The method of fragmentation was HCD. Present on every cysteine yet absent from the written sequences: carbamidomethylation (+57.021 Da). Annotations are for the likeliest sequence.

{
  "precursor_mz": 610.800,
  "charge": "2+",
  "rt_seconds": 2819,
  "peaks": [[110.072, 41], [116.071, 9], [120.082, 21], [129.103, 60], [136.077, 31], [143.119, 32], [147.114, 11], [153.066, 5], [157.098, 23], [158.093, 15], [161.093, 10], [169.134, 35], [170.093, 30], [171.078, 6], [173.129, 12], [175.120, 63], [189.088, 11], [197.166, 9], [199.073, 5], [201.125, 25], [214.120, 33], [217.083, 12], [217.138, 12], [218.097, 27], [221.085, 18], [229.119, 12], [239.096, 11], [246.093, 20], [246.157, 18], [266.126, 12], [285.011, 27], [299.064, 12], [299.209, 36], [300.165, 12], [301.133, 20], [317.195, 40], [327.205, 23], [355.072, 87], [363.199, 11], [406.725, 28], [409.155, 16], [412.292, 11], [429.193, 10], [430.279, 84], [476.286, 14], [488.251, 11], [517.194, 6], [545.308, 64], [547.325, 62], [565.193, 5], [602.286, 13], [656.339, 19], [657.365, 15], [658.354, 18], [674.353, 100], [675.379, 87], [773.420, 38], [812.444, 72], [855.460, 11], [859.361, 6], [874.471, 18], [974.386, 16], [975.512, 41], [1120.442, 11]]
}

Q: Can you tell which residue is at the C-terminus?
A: R, that is, arginine.

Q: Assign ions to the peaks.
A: 175.120 -> y1, 363.199 -> y3, 476.286 -> y4, 547.325 -> y5, 675.379 -> y6, 812.444 -> y7, 406.725 -> y7^2+, 975.512 -> y8, 488.251 -> y8^2+, 246.093 -> b2, 409.155 -> b3, 158.093 -> y1-NH3, 657.365 -> y6-H2O, 658.354 -> y6-NH3, 218.097 -> a2, 602.286 -> precursor-NH3^2+, 429.193 -> YHQ internal, 110.072 -> H immonium, 136.077 -> Y immonium

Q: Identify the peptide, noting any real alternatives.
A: NMYHQALSTR, very strong